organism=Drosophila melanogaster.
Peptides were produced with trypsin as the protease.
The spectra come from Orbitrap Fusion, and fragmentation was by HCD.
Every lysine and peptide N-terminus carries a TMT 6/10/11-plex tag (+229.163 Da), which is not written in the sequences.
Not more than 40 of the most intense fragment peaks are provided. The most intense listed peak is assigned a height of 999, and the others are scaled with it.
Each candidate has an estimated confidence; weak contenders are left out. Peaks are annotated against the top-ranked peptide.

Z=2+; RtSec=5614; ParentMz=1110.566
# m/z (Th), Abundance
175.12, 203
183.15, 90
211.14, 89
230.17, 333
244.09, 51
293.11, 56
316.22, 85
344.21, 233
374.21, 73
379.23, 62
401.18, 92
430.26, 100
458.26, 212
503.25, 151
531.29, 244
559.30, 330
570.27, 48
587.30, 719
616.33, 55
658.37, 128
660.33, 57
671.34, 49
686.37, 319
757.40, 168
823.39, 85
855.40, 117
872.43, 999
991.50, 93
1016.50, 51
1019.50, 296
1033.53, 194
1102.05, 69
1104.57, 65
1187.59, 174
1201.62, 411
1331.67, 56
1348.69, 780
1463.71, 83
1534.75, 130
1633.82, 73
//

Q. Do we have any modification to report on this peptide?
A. No, nothing to report.

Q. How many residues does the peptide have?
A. Peptide length = 17 residues.

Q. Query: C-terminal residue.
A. R = arginine.

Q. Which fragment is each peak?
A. {"y1": 175.12, "PI-CO internal": 183.15, "PI internal": 211.14, "tag ion": 230.17, "NE internal": 244.09, "YE internal": 293.11, "a1": 316.22, "b1": 344.21, "PIY internal": 374.21, "PAPI internal": 379.23, "y3-NH3": 401.18, "a2": 430.26, "b2": 458.26, "PIYE internal": 503.25, "y4": 531.29, "a3": 559.30, "b3-NH3": 570.27, "b3": 587.30, "PIYEL internal": 616.33, "a4": 658.37, "y5": 660.33, "PAPIYE internal": 671.34, "b4": 686.37, "b5": 757.40, "y6": 823.39, "b6-NH3": 855.40, "b6": 872.43, "a7": 991.50, "y8-NH3": 1016.50, "b7": 1019.50, "y8": 1033.53, "precursor-NH3^2": 1102.05, "y9": 1104.57, "b9": 1187.59, "y10": 1201.62, "y11-NH3": 1331.67, "y11": 1348.69, "y12": 1463.71, "y13": 1534.75, "y14": 1633.82}

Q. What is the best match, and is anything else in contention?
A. NNEVADFPAPIYELNER
Chance of being right: 90%
Not ruled out: none

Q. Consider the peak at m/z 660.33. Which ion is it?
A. The peak at m/z 660.33 belongs to y5, i.e. the last 5 residues (ELNER), charge 1+.